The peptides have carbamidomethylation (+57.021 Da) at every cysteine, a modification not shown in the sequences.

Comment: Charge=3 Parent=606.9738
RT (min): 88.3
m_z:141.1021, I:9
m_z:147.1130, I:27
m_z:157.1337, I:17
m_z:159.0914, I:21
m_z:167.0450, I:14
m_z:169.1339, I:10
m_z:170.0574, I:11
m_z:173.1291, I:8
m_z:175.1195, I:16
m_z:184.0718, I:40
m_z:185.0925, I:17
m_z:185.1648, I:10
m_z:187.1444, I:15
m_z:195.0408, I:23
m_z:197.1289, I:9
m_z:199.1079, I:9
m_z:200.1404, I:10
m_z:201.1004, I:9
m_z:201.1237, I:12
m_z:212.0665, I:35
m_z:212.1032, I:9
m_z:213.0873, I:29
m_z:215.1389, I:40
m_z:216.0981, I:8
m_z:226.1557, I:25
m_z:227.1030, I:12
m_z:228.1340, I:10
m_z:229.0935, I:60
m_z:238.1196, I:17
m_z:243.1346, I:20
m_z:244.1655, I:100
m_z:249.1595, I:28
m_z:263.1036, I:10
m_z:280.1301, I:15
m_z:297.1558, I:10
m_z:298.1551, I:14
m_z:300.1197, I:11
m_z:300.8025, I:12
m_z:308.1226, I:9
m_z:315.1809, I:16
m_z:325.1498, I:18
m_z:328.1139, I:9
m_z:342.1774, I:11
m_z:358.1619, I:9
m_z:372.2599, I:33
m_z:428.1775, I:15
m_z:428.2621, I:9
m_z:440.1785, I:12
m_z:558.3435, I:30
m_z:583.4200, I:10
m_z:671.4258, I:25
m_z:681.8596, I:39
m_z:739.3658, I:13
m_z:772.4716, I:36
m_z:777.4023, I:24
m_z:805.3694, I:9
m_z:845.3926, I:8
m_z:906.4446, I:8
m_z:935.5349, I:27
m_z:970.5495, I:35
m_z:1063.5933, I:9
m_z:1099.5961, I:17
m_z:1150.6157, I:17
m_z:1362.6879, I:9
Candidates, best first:
- NNLDPDSQYTLWKPK | 99%
Calculated monoisotopic mass: 1817.8948 Da
Bond coverage: 12 of 14
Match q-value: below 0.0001
Protein's organism: Rattus norvegicus
Neutral mass: 1817.900 Da
Order not shown by the fragments: P5-D6
Interpreted peaks:
147.1130,y1
159.0914,imm. W
185.0925,internal-DP-CO
187.1444,internal-TL-CO
197.1289,internal-TL-H2O
200.1404,internal-NL-CO
201.1004,a2
212.0665,b2-NH3
213.0873,internal-DP
215.1389,internal-TL
216.0981,internal-SQ
226.1557,y2-H2O
228.1340,internal-NL
229.0935,b2
244.1655,y2
300.1197,internal-PDS
315.1809,internal-WK
325.1498,b3-NH3
328.1139,internal-DPD
342.1774,b3
372.2599,y3
428.1775,internal-PDSQ
428.2621,internal-LWK
440.1785,b4-NH3
558.3435,y4
671.4258,y5
681.8596,y11 2+
739.3658,y12 2+
772.4716,y6
935.5349,y7
1063.5933,y8
1150.6157,y9

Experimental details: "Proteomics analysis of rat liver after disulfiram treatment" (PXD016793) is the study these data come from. Organism: Rattus norvegicus. Experimental condition: strain: Sprague-Dawley; material: liver; treatment: disulfiram; dose: 100 mg/kg body weight; medium: standard diet; time: 12 weeks. Protein digestion was performed with trypsin. MS instrument: Q Exactive | fragmentation: HCD.